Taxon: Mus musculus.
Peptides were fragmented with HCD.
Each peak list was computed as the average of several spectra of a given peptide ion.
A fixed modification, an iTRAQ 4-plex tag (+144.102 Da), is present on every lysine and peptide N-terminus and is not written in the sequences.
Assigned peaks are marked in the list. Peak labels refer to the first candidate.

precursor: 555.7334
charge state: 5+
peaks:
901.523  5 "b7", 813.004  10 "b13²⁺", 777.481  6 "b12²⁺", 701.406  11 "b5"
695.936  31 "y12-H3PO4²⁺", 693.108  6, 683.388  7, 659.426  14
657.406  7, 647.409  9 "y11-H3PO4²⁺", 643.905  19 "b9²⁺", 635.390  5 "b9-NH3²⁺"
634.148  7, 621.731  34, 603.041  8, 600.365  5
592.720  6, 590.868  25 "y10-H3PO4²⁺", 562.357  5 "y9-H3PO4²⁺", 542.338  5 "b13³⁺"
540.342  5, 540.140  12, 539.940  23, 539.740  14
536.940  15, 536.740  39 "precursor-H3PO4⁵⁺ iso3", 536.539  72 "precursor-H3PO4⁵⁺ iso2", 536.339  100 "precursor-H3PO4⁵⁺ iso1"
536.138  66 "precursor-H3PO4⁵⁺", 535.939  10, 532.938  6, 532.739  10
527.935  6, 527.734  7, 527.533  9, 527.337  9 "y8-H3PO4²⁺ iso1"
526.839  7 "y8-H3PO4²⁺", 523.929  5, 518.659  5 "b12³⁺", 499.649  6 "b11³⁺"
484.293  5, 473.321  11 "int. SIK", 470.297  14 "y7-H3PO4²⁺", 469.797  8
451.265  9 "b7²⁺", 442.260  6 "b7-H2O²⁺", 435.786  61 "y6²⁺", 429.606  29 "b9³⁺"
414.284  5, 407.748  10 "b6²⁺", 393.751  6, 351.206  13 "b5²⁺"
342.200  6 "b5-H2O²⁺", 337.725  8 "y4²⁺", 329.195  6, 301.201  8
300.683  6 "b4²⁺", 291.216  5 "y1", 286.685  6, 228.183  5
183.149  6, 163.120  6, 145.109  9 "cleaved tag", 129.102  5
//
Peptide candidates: {"RTPTTLSIKPLGAIS(+79.97)PVLNRK": "99%"}
Share of listed intensity explained: 69%; Taxon: Mus musculus